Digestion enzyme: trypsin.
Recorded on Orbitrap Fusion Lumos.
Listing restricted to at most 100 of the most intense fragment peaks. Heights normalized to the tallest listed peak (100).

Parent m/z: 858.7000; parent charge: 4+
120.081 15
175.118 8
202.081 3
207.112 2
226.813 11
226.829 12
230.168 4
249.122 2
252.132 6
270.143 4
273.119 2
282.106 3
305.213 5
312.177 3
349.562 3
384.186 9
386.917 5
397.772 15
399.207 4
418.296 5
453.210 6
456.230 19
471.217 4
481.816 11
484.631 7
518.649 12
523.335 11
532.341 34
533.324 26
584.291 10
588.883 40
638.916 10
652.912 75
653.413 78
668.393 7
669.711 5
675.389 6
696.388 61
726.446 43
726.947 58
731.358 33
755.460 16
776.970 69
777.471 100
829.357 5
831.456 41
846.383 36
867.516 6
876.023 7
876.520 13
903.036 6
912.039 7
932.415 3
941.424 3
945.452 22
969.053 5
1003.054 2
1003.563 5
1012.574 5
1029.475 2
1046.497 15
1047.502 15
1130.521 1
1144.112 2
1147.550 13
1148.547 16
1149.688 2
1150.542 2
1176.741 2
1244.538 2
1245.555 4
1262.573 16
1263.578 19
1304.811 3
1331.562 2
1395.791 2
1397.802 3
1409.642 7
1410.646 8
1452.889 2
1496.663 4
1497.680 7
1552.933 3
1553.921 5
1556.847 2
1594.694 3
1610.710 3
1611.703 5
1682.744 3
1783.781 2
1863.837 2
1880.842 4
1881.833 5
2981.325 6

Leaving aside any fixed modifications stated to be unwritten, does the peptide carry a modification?
Yes. To report: a TMTpro tag on the N-terminus and a TMTpro tag on K2.

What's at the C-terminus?
Arginine, R.

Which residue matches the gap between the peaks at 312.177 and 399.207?
Spacing 87.030 -> serine (S), residue mass 87.032.

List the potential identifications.
#1 [+304.2071]-GK[+304.2071]PATLQFTPTANSFDTTVDFQGSHR: 99%

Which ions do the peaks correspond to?
120.08 -> imm(F), 175.12 -> y1, 202.08 -> int(NS), 249.12 -> int(FT), 252.13 -> int(PAT-18), 270.14 -> int(PAT), 273.12 -> int(ANS), 305.21 -> cleaved tag, 312.18 -> y2, 384.19 -> int(PTAN), 397.77 -> b2^2, 399.21 -> y3, 456.23 -> y4, 471.22 -> int(PTANS), 481.82 -> b4^2, 523.34 -> b5-18^2, 532.34 -> b5^2, 584.29 -> y5, 588.88 -> b6^2, 652.91 -> b7^2, 653.41 -> b7^2 isotope, 726.45 -> b8^2, 726.95 -> b8^2 isotope, 731.36 -> y6, 776.97 -> b9^2, 777.47 -> b9^2 isotope, 829.36 -> y7-17, 846.38 -> y7, 876.02 -> b11^2, 876.52 -> b11^2 isotope, 945.45 -> y8, 1003.56 -> b14-17^2, 1029.48 -> y9-17, 1046.50 -> y9, 1047.50 -> y9 isotope, 1130.52 -> y10-17, 1147.55 -> y10, 1148.55 -> y10 isotope, 1245.56 -> y11-17, 1262.57 -> y11, 1263.58 -> y11 isotope, 1304.81 -> b7, 1409.64 -> y12, 1410.65 -> y12 isotope, 1496.66 -> y13, 1552.93 -> b9, 1610.71 -> y14, 1611.70 -> y14 isotope